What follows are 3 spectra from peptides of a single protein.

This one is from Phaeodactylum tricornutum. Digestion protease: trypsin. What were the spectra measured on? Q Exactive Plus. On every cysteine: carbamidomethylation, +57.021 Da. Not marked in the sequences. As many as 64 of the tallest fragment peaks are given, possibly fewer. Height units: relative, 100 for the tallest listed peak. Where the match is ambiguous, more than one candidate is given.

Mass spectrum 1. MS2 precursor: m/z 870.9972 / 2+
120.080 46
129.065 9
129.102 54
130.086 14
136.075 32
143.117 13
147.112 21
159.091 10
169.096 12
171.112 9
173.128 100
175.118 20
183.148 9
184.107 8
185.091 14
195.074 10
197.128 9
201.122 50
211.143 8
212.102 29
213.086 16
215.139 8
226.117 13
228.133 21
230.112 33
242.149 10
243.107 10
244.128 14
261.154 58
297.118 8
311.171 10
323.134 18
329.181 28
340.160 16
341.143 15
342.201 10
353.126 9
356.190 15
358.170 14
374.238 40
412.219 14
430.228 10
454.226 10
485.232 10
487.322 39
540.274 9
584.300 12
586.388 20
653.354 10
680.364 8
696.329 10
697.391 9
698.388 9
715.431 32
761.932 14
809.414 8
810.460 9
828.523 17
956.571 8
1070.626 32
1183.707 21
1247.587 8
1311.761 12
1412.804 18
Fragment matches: {"173.128": "a2", "261.154": "y2", "129.102": "y1-H2O", "201.122": "b2", "374.238": "y3", "487.322": "y4", "230.112": "internal QT", "715.431": "y6", "212.102": "internal QT-H2O", "329.181": "b3", "1183.707": "y10", "228.133": "internal VQ", "147.112": "y1", "586.388": "y5", "1412.804": "y12", "828.523": "y7", "340.160": "internal QTQ-H2O", "356.190": "internal QLN", "761.932": "y13-H2O^2", "130.086": "y1-NH3", "244.128": "y2-NH3", "358.170": "internal QTQ", "412.219": "b4-H2O", "1311.761": "y11", "243.107": "internal NQ", "342.201": "internal IEV", "242.149": "internal QL", "485.232": "internal NQIE", "311.171": "b3-H2O", "653.354": "b6-H2O", "430.228": "b4", "698.388": "y12-NH3^2", "540.274": "b5-H2O", "956.571": "y8"}
Candidate peptides:
1) TVQTQLNQIEVLLNK | 99%

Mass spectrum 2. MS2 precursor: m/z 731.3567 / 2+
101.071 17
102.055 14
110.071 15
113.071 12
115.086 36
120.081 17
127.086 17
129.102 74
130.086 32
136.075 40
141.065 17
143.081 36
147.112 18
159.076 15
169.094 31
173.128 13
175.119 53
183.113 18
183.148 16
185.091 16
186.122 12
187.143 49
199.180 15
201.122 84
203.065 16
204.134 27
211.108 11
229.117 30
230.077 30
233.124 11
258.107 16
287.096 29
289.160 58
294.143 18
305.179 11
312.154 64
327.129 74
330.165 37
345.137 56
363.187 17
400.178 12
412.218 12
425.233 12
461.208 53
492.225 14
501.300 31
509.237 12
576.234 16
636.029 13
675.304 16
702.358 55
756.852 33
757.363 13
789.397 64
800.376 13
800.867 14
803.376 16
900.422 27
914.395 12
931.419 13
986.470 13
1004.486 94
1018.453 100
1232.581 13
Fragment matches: {"1004.486": "y9", "327.129": "b4-H2O", "129.102": "y1-H2O", "312.154": "internal IES-H2O", "789.397": "y7", "345.137": "b4", "702.358": "y6", "330.165": "internal IES", "143.081": "b2", "115.086": "a2", "130.086": "y1-NH3", "900.422": "y8-NH3", "147.112": "y1", "363.187": "y3", "101.071": "imm(Q)", "258.107": "b3", "102.055": "imm(E)", "492.225": "y4", "986.470": "y9-H2O", "400.178": "internal SQSP"}
Candidate peptides:
1) AADSISQSPIESEK | 99%

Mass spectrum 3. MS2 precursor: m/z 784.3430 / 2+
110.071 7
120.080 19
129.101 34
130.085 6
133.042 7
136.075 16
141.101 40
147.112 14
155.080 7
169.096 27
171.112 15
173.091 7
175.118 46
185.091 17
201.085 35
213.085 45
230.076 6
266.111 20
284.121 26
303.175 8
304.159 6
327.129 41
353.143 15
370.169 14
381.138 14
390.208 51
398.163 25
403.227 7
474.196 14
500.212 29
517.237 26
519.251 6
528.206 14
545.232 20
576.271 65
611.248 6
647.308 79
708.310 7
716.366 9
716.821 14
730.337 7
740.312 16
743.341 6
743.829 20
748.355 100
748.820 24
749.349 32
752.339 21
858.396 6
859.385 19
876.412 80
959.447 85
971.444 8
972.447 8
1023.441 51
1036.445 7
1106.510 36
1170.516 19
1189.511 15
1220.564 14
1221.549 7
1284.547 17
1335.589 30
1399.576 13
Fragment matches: {"748.355": "y8", "959.447": "y10-CH4SO", "876.412": "y9", "647.308": "y7", "576.271": "y6", "1023.441": "y10", "390.208": "y4", "175.118": "y1", "213.085": "internal PD", "327.129": "internal PDN", "141.101": "a2", "1106.510": "y11-CH4SO", "1335.589": "y13-CH4SO", "169.096": "b2", "517.237": "a5", "284.121": "b3", "398.163": "b4", "748.820": "y14^2", "752.339": "precursor-CH4SO^2", "266.111": "b3-H2O", "545.232": "b5", "120.080": "imm(F)", "859.385": "y9-NH3", "1170.516": "y11", "185.091": "internal PD-CO", "1284.547": "y12", "740.312": "y14-NH3^2", "1220.564": "y12-CH4SO", "381.138": "b4-NH3", "716.821": "y14-CH4SO^2", "474.196": "internal PDNF", "370.169": "a4", "528.206": "b5-NH3", "1399.576": "y13", "303.175": "y3", "173.091": "internal TA", "730.337": "y8-H2O", "155.080": "internal TA-H2O", "519.251": "y5", "230.076": "internal DN", "858.396": "y9-H2O"}
Candidate peptides:
1) APDNFM(ox)QTAGESGAR | 99%

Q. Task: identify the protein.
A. Uncharacterized protein (PHATR_46709, B5Y3J3).

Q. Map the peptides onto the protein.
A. TVQTQLNQIEVLLNK (206-220), AADSISQSPIESEK (390-403), APDNFMQTAGESGAR (536-550).

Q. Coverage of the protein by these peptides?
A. The peptides include 44 of the 948 residues of the protein (5%).